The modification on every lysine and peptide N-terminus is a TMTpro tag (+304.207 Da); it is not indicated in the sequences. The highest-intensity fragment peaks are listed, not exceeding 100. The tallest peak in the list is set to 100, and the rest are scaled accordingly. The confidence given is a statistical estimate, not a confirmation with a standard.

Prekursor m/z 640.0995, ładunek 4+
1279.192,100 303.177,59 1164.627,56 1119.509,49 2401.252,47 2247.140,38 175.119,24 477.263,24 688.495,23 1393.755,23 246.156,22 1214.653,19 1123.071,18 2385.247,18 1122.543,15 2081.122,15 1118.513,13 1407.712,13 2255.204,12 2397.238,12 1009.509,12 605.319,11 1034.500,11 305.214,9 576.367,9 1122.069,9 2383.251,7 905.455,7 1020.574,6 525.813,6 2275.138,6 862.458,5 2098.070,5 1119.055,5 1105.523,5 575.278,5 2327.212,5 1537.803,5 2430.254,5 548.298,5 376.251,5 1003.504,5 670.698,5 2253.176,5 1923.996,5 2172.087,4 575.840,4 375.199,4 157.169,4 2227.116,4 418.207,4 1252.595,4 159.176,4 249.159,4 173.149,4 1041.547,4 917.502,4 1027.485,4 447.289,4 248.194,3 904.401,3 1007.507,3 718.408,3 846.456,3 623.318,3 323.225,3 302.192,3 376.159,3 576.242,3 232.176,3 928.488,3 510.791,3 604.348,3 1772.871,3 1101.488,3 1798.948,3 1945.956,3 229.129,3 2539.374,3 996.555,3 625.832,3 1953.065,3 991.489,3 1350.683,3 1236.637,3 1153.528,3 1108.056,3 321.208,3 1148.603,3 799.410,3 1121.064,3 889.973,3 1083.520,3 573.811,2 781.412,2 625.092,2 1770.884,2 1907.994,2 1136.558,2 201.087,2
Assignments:
175.12,y1 +R
246.16,y2 +A
303.18,y3 +G
418.21,y4 +D
1020.57,y7 +P[Oxidation]GK
510.79,y7^2+
1164.63,y9 +GS
1350.68,y11 +AD
1407.71,y12 +G
1953.07,y14 +P[Oxidation]K
670.70,y15^3+ +G
2081.12,y16 +A
477.26,b2 +GD
548.30,b3 +A
605.32,b4 +G
575.84,b6^2+ +P[Oxidation]K
604.35,b7^2+ +G
1393.76,b9 +AD
1537.80,b11 +GS
2255.20,b15
2383.25,b17 +GA
229.13,y2-17
573.81,y9-18^2+
1279.19,prec^2+
718.41,int P[Oxidation]GKD
305.21,intact tag
Interpretation: GDAGP[Oxidation]KGADGSP[Oxidation]GKDGAR
Posterior probability: 75%

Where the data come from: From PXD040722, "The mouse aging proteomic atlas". The material is from Mus musculus. Sample details: strain: C57BL/6J; genotype: wild type; mixed in run: ages 6, 15, 24 and 30 months. The protein sample was treated with trypsin for digestion. Spectra were acquired on Orbitrap Fusion Lumos.